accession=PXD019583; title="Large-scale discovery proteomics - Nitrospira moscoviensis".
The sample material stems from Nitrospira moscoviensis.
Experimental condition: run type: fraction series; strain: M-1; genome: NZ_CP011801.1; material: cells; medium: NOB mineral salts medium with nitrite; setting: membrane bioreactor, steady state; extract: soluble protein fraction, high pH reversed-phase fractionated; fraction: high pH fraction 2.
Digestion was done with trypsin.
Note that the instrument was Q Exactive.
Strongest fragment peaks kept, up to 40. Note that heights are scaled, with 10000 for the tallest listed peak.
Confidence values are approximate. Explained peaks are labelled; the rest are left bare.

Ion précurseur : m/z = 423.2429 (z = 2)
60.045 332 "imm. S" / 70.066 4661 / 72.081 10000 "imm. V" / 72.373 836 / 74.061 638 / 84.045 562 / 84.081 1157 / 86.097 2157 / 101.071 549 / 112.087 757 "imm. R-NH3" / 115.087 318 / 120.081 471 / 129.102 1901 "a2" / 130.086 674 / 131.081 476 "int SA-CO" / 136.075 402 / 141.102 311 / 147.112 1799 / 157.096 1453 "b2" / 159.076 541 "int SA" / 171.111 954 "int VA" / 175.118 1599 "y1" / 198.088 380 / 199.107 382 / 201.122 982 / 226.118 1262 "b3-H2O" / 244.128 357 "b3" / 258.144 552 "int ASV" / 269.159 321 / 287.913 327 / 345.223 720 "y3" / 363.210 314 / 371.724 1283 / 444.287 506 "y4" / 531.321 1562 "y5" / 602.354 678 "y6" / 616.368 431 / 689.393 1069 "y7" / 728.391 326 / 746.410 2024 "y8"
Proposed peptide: VGSASVAVR
Match probability: 0.99
Modified residues: none | Chemical formula: C35H64N12O12 | Calculated mass: 844.4767 Da | Precursor error: -6.4 ppm | Intensity explained: 58% | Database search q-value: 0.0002 | Protein match: Rhodanese domain-containing protein (NITMOv2_1005, A0A0K2GA36) | Residues: 508-516 | Protein's organism: Nitrospira moscoviensis